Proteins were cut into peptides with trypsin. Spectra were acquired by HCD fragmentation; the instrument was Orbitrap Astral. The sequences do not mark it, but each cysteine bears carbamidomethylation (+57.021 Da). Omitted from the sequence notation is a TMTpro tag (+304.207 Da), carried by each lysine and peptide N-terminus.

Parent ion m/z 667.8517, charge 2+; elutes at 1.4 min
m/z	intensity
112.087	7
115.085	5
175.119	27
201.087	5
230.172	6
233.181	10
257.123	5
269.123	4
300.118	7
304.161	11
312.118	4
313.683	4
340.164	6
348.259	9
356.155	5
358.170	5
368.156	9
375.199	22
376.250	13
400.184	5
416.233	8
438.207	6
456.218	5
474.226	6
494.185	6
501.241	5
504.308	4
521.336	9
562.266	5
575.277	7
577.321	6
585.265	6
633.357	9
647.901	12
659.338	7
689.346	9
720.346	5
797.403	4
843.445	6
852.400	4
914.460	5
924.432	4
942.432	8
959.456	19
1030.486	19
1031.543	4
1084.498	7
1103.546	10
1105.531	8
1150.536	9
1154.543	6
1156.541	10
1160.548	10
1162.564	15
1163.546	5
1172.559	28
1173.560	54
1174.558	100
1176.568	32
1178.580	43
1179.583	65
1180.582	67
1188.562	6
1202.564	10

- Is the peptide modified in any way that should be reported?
  No, there is none to report.

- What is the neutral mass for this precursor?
  1333.689 Da, calculated as (m/z − 1.00728) × 2.

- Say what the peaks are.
  y(1): 175.119
y(2): 304.161
y(3): 375.199
y(5): 575.277
y(8): 959.456
b(1): 376.250
b(2): 504.308
b(7): 1031.543
y(3)-NH3: 358.170
y(8)-NH3: 942.432
a(1): 348.259
precursor-NH3++: 659.338
immonium R-NH3: 112.087

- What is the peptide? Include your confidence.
  1. AQQQAEAER [very strong]

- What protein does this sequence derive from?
  Plectin (PLEC, Q15149), residues 1751 to 1759.